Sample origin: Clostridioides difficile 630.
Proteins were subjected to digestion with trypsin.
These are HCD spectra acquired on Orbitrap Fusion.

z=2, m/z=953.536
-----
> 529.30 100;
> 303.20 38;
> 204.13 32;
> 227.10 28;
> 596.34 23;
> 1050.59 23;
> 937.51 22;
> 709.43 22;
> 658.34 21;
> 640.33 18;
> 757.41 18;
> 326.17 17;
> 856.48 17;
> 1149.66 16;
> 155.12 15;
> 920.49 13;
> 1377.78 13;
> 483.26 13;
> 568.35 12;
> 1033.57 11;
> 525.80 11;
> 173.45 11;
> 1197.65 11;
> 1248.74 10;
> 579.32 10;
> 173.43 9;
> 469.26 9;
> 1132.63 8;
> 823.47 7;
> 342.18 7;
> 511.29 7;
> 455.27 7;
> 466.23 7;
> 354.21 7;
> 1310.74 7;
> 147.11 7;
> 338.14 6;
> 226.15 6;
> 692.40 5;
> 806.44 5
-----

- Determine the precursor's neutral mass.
  1905.057 Da = 2 × (m/z − 1.00728).

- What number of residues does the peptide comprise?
  A total of 17 residues.

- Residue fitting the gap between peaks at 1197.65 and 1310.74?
  Spacing 113.09 -> leucine or isoleucine (L/I), residue mass 113.08.

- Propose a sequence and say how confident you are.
  [Delta:H(2)C(2)]-KAQELINNIVVEPEVGK (prob. 90%)

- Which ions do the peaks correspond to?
  y1 147.11, y2 204.13, y3 303.20, y5 529.30, y6 658.34, y7 757.41, y8 856.48, y11 1197.65, y12 1310.74, b1 155.12, b2 226.15, b3 354.21, b4 483.26, b5 596.34, b6 709.43, b7 823.47, b8 937.51, b8^2 469.26, b9 1050.59, b9^2 525.80, b10 1149.66, b11 1248.74, b12 1377.78, y5-H2O 511.29, y6-H2O 640.33, b4-NH3 466.23, b5-NH3 579.32, b6-NH3 692.40, b7-NH3 806.44, b8-NH3 920.49, b9-NH3 1033.57, b10-NH3 1132.63, a5 568.35, int. EP 227.10, int. VEP 326.17, int. INN 342.18